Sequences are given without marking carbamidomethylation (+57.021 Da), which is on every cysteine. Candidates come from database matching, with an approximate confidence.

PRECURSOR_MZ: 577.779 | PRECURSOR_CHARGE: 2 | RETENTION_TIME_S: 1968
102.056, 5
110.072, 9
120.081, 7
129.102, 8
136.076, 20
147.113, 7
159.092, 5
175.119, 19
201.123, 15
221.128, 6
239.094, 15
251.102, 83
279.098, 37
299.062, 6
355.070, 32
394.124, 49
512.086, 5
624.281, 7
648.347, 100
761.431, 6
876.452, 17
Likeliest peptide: DYDIPFTQR (confidence 0.99)
Modified residues: none
Formula: C52H75N13O17
Bonds covered: 4 of 8
Protein match: Zinc finger CCCH domain-containing protein 6 (ZC3H6, P61129)
Residues: 105-113
Species: Homo sapiens
Identified fragments: [(120.08, "imm. F"), (136.08, "imm. Y"), (175.12, "y1"), (251.10, "a2"), (279.10, "b2"), (394.12, "b3"), (648.35, "y5"), (761.43, "y6"), (876.45, "y7")]

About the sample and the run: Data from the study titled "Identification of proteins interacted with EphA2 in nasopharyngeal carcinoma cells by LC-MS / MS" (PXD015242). The sample was sourced from Homo sapiens. NP-40 lysates of 5-8F cells; anti-EphA2 co-immunoprecipitation with Protein G-Sepharose; SDS-PAGE with Coomassie staining; gel bands excised and in-gel trypsin digested; nanoLC-MS/MS on Q Exactive; Mascot search against Swiss-Prot human. The sample: strain: 5-8F nasopharyngeal carcinoma cell line; material: cell lysate; health: nasopharyngeal carcinoma; extract: anti-EphA2 co-immunoprecipitate, SDS-PAGE in-gel tryptic digest. The proteins were cleaved with trypsin. Acquisition: HCD on Q Exactive.